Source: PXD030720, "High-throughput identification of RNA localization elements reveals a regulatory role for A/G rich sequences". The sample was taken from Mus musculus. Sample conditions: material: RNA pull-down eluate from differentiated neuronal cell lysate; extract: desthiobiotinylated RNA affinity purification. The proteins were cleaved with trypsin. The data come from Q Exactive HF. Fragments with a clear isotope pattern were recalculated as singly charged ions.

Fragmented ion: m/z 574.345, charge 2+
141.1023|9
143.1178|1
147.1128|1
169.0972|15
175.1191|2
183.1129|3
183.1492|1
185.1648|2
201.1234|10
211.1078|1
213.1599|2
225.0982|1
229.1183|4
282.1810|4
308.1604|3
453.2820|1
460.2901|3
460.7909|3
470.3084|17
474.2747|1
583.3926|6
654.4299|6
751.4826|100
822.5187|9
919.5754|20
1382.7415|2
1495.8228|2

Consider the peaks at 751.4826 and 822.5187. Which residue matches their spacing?
The separation is 71.0361, consistent with alanine (A) at residue mass 71.0371.

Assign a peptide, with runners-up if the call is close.
EVPAPALPVVR, probability 0.99

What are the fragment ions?
175.1191: y1 +R, 470.3084: y4 +PVV, 583.3926: y5 +L, 654.4299: y6 +A, 751.4826: y7 +P, 822.5187: y8 +A, 919.5754: y9 +P, 460.2901: y9 2+, 229.1183: b2 +EV, 453.2820: y4-NH3, 211.1078: b2-H2O, 308.1604: b3-H2O, 201.1234: a2, 141.1023: internal PA-CO, 169.0972: internal PA, 282.1810: internal PAL, 460.7909: y9 2+ isotope

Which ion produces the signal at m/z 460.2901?
That's y9 2+ at m/z 460.2901, in other words the last 9 residues (PAPALPVVR), charge 2+.